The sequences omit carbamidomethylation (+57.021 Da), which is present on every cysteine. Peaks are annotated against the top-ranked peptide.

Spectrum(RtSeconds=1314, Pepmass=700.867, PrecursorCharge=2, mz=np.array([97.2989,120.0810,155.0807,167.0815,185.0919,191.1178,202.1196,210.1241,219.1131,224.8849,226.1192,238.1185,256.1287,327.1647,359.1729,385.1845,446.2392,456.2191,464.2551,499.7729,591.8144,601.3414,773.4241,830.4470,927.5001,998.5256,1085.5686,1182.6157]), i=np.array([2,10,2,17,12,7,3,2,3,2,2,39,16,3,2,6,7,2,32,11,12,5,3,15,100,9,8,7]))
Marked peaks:
601.3414: y6
773.4241: y8
830.4470: y9
927.5001: y10
464.2551: y10 2+
998.5256: y11
499.7729: y11 2+
1085.5686: y12
1182.6157: y13
591.8144: y13 2+
219.1131: b2
385.1845: b4-H2O
456.2191: b5-H2O
191.1178: a2
155.0807: internal-PG
167.0815: internal-PS-H2O
185.0919: internal-PS
226.1192: internal-APG
238.1185: internal-APS-H2O
256.1287: internal-APS
327.1647: internal-APSA
120.0810: immonium F
Shortlist:
1. FAPSAPGATGAAVQR - 99%
Molecular formula: C61H97N19O19; Backbone bonds with an ion: 7 of 14; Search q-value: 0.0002; From protein: Holdfast synthesis protein HfsA (hfsA, A0A0H3CCB5); Residues: 384-398; Taxon: Caulobacter vibrioides; Precursor neutral mass: 1399.719 Da; Peptide ends: one end was not made by the enzyme; Residues whose order the peaks leave open: F1-A2, A8-T9, G10-R15

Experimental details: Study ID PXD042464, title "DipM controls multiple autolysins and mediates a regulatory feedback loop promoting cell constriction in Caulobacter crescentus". Biological source: Caulobacter vibrioides. Sample conditions: strain: NA1000 derivative; material: cells; extract: anti-FLAG co-immunoprecipitation after formaldehyde crosslinking. Protease: trypsin. Spectra from Q Exactive Plus, fragmentation method HCD.